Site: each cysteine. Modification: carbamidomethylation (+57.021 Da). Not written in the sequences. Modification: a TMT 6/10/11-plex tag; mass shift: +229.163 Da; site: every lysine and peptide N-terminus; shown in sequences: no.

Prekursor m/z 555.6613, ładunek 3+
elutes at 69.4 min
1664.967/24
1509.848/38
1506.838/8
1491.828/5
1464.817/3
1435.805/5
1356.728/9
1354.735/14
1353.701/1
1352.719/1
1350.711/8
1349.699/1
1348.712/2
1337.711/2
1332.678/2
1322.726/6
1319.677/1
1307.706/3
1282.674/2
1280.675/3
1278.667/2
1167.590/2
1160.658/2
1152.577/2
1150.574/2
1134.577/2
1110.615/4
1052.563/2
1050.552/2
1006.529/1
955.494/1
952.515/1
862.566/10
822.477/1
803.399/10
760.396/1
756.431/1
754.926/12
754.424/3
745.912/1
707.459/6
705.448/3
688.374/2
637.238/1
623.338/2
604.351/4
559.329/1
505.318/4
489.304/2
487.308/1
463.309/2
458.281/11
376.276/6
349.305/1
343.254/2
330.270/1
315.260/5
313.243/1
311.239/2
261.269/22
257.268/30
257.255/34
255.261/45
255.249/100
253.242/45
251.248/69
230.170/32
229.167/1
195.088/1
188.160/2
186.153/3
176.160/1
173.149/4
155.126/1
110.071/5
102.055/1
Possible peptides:
#1 LDTEDKEK (confidence 90%)
Monoisotopic mass: 1663.9601 Da; Precursor error: +1.2 ppm; Neutral mass: 1663.962 Da; Residues the ladder does not order: none
Peaks accounted for: Imm-E (102.06); intact tag (230.17); a1+ (315.26); b1+ (343.25); y1+ (376.28); b2+ (458.28); y2-H2O+ (487.31); y4++ (489.30); y2+ (505.32); b3+ (559.33); y6++ (604.35); b4+ (688.37); b5+ (803.40); b6+ (1160.66); y7+ (1322.73); parent+ (1664.97)

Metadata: The sample derives from Cyprinodon variegatus. Sample conditions: run type: fraction series; material: liver; sex: male; TMT mix: 5 ethinyl estradiol 100 ng/L pools and 5 solvent control (DMSO) pools; time: 7 days exposure. Enzymatic digestion was performed using trypsin. Acquisition instrument: LTQ Orbitrap Elite.